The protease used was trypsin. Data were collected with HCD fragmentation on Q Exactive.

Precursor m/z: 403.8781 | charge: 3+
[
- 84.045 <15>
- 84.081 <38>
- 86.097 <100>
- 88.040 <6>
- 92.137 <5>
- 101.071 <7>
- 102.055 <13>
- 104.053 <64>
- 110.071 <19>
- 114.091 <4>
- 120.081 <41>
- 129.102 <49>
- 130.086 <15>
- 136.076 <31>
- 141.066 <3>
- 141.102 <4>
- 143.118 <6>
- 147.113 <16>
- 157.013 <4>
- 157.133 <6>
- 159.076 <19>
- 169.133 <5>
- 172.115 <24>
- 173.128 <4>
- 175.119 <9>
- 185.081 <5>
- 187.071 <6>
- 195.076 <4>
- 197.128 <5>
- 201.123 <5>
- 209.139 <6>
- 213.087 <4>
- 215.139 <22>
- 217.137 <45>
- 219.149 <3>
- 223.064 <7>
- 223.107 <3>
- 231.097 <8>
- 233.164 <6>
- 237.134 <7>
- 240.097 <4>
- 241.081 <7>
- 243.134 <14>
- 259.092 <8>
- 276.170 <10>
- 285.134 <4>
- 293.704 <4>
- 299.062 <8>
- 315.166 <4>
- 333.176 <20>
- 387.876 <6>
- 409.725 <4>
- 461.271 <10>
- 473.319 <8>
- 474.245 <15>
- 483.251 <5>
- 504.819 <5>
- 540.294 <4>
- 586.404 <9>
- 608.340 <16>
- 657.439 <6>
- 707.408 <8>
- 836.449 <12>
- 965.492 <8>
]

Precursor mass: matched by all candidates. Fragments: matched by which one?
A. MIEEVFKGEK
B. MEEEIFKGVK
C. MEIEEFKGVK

The answer is A, MIEEVFKGEK. The b and y ions that match come to 8 for A, 1 for B and 3 for C.

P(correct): 99%
Interpreted peaks: 147.113 is y1 +K, 333.176 is y3 +GE, 461.271 is y4 +K, 608.340 is y5 +F, 707.408 is y6 +V, 836.449 is y7 +E, 965.492 is y8 +E, 483.251 is y8++, 129.102 is y1-H2O, 130.086 is y1-NH3, 315.166 is y3-H2O, 409.725 is y7-H2O++, 474.245 is y8-H2O++, 217.137 is a2, 159.076 is internal GE-CO, 187.071 is internal GE, 215.139 is internal IE-CO, 231.097 is internal EE-CO, 241.081 is internal EE-H2O, 243.134 is internal IE, 259.092 is internal EE, 276.170 is internal FK, 84.045 is immonium E-H2O, 84.081 is immonium K-NH3, 86.097 is immonium L/I, 102.055 is immonium E, 104.053 is immonium M, 120.081 is immonium F